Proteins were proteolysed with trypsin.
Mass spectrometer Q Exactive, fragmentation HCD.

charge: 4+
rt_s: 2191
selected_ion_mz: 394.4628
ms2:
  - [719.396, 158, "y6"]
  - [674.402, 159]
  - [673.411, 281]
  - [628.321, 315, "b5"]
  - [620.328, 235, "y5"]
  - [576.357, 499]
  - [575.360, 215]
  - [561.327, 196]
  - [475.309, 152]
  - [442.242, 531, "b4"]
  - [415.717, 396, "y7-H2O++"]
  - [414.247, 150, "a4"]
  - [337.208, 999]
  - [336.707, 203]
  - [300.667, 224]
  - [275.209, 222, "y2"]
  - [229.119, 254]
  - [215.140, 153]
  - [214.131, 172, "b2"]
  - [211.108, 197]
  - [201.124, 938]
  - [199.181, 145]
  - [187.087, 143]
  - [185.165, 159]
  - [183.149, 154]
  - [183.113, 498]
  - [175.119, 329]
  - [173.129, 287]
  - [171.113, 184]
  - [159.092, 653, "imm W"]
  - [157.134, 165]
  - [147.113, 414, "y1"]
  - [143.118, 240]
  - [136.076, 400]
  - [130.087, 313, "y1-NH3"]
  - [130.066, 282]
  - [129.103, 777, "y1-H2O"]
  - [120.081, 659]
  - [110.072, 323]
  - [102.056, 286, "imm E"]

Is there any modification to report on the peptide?
No, none to report.

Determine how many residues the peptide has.
Residue count: 13.

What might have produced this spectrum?
GRVEWVEVDTEKK, secure

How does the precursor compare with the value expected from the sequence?
With a calculated m/z of 394.4598, the error comes to +7.7 ppm.

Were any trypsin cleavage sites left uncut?
2, on the C-terminal side of R2 and K12.